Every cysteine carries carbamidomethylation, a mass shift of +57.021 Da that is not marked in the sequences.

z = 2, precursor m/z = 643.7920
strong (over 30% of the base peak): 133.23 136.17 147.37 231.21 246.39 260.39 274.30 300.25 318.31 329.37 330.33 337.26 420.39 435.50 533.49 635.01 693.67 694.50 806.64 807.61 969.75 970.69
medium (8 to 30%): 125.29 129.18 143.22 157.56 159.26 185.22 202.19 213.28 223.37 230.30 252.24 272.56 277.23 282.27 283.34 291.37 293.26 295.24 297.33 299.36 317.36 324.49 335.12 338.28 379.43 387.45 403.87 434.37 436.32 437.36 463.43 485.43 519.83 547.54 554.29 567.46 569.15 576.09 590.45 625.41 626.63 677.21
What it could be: {"DN[Deamidated]SYLCLCLK": 0.98}
Modified residues: deamidation on N2
Elemental formula: C54H87N13O19S2
Calculated mass: 1285.5683 Da
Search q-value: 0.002
Protein: Neurogenic locus notch homolog protein 1 (Notch1, Q01705)
Location: 622-631
Peak annotations:
y_1	147.37
y_2	260.39
y_3	420.39
y_4	533.49
y_5	693.67
y_6	806.64
y_6^2	403.87
y_7	969.75
y_7^2	485.43
b_2	231.21
b_3	318.31
b_2-H2O	213.28
b_3-H2O	300.25
b_4-H2O	463.43
p-H2O^2	635.01
Imm-Y	136.17
y_5+i	694.50
y_6+i	807.61
y_7+i	970.69

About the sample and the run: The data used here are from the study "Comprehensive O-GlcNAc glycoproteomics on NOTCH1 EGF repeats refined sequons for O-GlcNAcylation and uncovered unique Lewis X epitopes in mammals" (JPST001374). The sample comes from Mus musculus. The digestion used trypsin. Mass spectrometer: Orbitrap Fusion. Fragmentation method: HCD. Fragment m/z values are accurate only to about 0.5.